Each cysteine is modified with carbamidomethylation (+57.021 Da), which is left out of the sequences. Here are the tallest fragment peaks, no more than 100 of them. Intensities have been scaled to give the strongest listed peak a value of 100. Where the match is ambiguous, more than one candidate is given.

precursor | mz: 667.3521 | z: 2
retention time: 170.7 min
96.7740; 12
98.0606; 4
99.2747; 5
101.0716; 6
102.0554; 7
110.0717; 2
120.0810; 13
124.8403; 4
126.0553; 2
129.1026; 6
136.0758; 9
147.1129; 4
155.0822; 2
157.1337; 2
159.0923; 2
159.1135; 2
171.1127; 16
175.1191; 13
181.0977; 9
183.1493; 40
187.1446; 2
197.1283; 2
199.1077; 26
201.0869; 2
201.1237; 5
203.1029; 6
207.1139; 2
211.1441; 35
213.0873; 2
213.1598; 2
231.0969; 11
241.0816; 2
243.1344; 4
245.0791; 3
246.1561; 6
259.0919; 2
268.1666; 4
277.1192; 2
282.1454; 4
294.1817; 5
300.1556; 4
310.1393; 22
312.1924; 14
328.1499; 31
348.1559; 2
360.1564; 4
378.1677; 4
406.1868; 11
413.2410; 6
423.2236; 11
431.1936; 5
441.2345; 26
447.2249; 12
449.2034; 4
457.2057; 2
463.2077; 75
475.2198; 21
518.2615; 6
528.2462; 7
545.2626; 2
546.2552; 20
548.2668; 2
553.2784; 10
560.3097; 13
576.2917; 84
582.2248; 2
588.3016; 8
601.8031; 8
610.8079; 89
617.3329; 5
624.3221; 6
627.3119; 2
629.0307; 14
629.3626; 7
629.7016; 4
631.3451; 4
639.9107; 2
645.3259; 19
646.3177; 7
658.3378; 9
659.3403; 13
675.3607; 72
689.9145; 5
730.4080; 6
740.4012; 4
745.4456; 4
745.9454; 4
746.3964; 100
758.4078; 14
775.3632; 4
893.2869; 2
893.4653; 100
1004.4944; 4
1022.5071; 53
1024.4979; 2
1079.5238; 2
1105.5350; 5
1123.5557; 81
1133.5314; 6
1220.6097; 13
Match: unassigned

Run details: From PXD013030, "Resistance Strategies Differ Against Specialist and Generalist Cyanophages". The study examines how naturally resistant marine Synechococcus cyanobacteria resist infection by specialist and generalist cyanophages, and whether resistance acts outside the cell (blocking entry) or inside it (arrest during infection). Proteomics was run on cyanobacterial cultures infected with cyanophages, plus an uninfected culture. Sample conditions: organism: Synechococcus; treatment: cyanophage infection. Proteolytic enzyme: trypsin. Acquired on Q Exactive with HCD.